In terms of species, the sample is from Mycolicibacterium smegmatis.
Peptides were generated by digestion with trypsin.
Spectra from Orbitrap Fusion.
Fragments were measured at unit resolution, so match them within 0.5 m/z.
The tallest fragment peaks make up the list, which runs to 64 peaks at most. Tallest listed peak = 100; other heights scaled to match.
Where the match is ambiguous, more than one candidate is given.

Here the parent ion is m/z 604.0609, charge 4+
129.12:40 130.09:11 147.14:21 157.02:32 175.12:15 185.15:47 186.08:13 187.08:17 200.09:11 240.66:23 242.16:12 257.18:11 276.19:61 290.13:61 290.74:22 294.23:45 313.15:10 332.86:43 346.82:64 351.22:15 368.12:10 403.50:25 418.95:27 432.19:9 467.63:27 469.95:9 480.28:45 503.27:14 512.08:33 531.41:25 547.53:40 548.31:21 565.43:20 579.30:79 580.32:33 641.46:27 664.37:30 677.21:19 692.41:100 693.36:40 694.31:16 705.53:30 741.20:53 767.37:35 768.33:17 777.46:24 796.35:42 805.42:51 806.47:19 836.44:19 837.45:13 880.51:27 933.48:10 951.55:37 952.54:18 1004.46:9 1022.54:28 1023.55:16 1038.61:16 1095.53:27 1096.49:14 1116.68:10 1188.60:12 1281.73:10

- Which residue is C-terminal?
  Lysine, symbol K.

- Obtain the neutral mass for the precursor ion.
  Evaluating 4 × (m/z − 1.00728) gives 2412.214 Da.

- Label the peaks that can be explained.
  147.14 is y1 +K, 294.23 is y2 +F, 565.43 is y4 +RD, 767.37 is y6 +SD, 880.51 is y7 +I, 951.55 is y8 +A, 1038.61 is y9 +S, 1095.53 is y10 +G, 1281.73 is y12 +GE, 641.46 is y12^2, 677.21 is y13^2 +A, 705.53 is y14^2 +G, 741.20 is y15^2 +A, 351.22 is b3 +RGH, 480.28 is b4 +E, 240.66 is b4^2, 579.30 is b5 +V, 290.13 is b5^2, 692.41 is b6 +I, 346.82 is b6^2, 403.50 is b7^2 +I, 1004.46 is b9 +QA, 503.27 is b9^2, 531.41 is b10^2 +G, 512.08 is b16^3, 276.19 is y2-H2O, 777.46 is a7, 129.12 is a1 or y1-H2O, 933.48 is b8 or y8-H2O, 580.32 is b5+i, 693.36 is b6+i, 768.33 is y6+i, 952.54 is y8+i, 1096.49 is y10+i

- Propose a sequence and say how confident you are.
  RGHEVIIQAGAGEGSAISDRDFK
Assignment confidence: confident, 99%